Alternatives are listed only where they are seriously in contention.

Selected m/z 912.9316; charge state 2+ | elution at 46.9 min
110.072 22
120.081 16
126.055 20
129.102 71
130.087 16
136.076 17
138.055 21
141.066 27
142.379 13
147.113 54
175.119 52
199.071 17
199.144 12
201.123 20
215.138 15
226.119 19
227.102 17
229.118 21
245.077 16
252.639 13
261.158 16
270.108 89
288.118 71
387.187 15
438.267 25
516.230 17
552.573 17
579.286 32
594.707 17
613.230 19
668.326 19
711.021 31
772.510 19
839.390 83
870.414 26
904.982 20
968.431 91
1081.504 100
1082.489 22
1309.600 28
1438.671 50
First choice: ASEVEDIIEGNDDKYK (0.99)
Elemental formula: C77H121N19O32
Monoisotopic mass: 1823.8425 Da
Mass error: +3.4 ppm
Bond coverage: 9 of 15
From protein: SWI/SNF-related matrix-associated actin-dependent regulator of chromatin subfamily B member 1 (409566, A0A7M7R703)
Protein's organism: Apis mellifera
Measured neutral mass: 1823.849 Da
Assignments: 129.102 y1-H2O | 130.087 y1-NH3 | 136.076 imm Y | 141.066 b2-H2O | 147.113 y1 | 201.123 internal EV-CO | 229.118 internal EV | 245.077 internal ED | 270.108 b3-H2O | 288.118 b3 | 387.187 b4 | 438.267 y3 | 516.230 b5 | 668.326 y5 | 839.390 y7 | 968.431 y8 | 1081.504 y9 | 1438.671 y12

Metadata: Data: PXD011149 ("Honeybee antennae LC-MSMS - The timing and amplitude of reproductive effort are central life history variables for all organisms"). The biological source of the sample is Apis mellifera. The digestion used trypsin. Source instrument: Q Exactive.